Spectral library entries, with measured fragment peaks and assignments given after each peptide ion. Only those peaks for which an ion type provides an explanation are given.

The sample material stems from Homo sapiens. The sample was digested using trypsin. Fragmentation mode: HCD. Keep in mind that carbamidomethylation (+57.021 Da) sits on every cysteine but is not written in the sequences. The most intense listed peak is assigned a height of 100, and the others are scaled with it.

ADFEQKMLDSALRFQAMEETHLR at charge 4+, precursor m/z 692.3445
110.073 21 imm. H
120.082 100 imm. F
159.078 30 a2
175.120 36 y1
187.073 24 b2
249.125 15 int(FE-CO)
263.659 12 y4++
277.120 21 int(FE)
288.205 14 y2
334.144 13 b3
425.267 23 y3
463.185 12 b4
526.314 36 y4
645.826 13 y21++++
646.080 15 y21++++ iso1
646.328 14 y21++++ iso2
655.358 42 y5
757.385 15 y12-NH3++
765.901 20 y12++
766.396 22 y6-H2O
784.402 52 y6
792.409 15 y13-H2O++
801.420 21 y13++
844.937 61 y14++
850.379 18 b7
890.947 15 b15++
893.446 17 y15-H2O++
902.450 73 y15++
915.441 20 y7
926.459 21 b16++
958.992 43 y16++
986.480 13 y8
1024.514 45 y17++
1088.571 19 y18++
Estimated probability: 99%

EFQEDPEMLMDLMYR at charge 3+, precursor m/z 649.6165
120.081 16 imm. F
136.076 4 imm. Y
158.093 4 y1-NH3
175.119 26 y1
199.108 10 int(PE-CO)
217.138 22 int(ML-CO)
219.081 3 int(MD-CO)
227.102 32 int(PE)
245.132 5 int(ML)
247.074 11 int(MD)
249.123 5 a2
258.108 5 int(QE)
259.108 13 b2-H2O
276.136 3 int(FQ)
321.158 17 y2-NH3
324.119 3 int(EDP-H2O)
338.182 24 y2
342.129 9 int(EDP)
355.124 9 int(QED-H2O)
358.144 15 int(PEM)
360.158 11 int(LMD)
373.134 12 int(QED)
387.166 30 b3-H2O
452.198 4 y3-NH3
469.222 42 y3
516.210 9 b4-H2O
523.224 3 int(DLMY)
582.307 80 y4
631.239 11 b5-H2O
697.335 100 y5
828.374 58 y6
875.339 17 b7
941.462 21 y7
1006.384 15 b8
Estimated probability: 99%

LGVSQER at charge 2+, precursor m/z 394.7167
112.088 1 imm. R-NH3
143.118 8 a2
158.093 4 y1-NH3
159.113 3 int(VS-CO)
171.113 18 b2
175.119 27 y1
187.108 3 int(VS)
216.098 6 int(SQ)
226.119 3 int(GVS-H2O)
244.129 2 int(GVS)
287.134 5 y2-NH3
304.162 6 y2
345.140 3 int(SQE)
415.195 2 y3-NH3
432.220 11 y3
501.240 3 y4-H2O
502.225 6 y4-NH3
519.253 100 y4
600.310 1 y5-H2O
618.321 32 y5
657.330 4 y6-H2O
658.318 5 y6-NH3
675.342 97 y6
Estimated probability: 99%

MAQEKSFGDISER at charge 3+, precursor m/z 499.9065
120.081 20 imm. F
158.093 6 y1-NH3
175.090 63 a2
175.119 48 y1
200.103 19 int(AQ)
201.124 8 int(IS)
203.085 22 b2
217.082 5 int(SE)
230.114 4 int(QE-CO)
240.099 19 int(QE-H2O)
240.135 33 int(EK-H2O)
258.111 6 int(QE)
258.145 11 int(EK)
304.162 10 y2
329.147 9 int(AQE)
331.144 6 b3
374.170 5 y3-NH3
391.195 71 y3
486.267 5 y4-H2O
504.279 100 y4
519.768 9 y9++
575.285 7 y10-H2O++
619.306 19 y5
639.309 20 y11-H2O++
639.809 21 y11-NH3++
658.314 5 y6-H2O
659.306 4 y6-NH3
676.328 63 y6
683.835 12 y12++
684.334 12 y12++ iso1
823.397 41 y7
892.417 14 y8-H2O
910.427 89 y8
994.431 4 b9
1038.522 25 y9
1167.565 12 y10
Estimated probability: 99%

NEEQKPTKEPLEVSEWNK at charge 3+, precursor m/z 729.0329
159.092 15 imm. W
216.098 40 a2
226.082 28 b2-H2O
244.093 82 b2
261.157 28 y2
373.134 48 b3
447.234 34 y3
456.248 23 int(PTKE)
501.195 22 b4
663.315 48 y5
762.377 38 y6
891.425 34 y7
938.443 28 b8-NH3
1066.524 37 b9-H2O
1101.560 76 y9
1102.560 100 y9 iso1
Estimated probability: 99%